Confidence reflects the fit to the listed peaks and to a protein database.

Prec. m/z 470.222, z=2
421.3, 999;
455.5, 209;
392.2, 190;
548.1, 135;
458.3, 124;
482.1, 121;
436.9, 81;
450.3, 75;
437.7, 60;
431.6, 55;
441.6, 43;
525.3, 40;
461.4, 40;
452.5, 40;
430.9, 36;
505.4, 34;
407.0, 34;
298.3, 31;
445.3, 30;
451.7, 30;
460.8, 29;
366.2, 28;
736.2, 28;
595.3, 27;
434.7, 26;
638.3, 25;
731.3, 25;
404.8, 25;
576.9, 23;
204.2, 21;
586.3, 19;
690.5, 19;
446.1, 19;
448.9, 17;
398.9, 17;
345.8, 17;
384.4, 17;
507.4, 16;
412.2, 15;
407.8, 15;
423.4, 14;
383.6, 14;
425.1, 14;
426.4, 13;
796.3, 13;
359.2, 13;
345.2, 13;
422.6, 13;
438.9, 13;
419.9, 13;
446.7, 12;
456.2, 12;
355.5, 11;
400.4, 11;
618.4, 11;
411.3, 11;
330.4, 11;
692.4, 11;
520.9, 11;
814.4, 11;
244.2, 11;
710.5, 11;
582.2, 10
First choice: S[Phospho]GPLIGMGK - 0.98
Formula: C37H67N10O14PS; Theoretical neutral mass: 938.4297 Da; Share of listed intensity explained: 48%; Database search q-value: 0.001
Ion assignments: 204.2 [y2+], 392.2 [y4+], 505.4 [y5+], 548.1 [b5+], 736.2 [b7+], 450.3 [b5-H3PO4+], 638.3 [b7-H3PO4+], 421.3 [precursor-H3PO4++]

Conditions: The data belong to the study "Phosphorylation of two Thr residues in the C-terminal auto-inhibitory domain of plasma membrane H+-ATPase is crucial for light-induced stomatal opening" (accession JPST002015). The biological source of the sample is Arabidopsis thaliana. The sample: material: guard cell protoplasts; extract: phosphopeptides (HAMMOC enrichment). Enzyme: trypsin. The instrument used was LTQ Orbitrap. Fragments were measured at unit resolution, so match them within 0.5 m/z.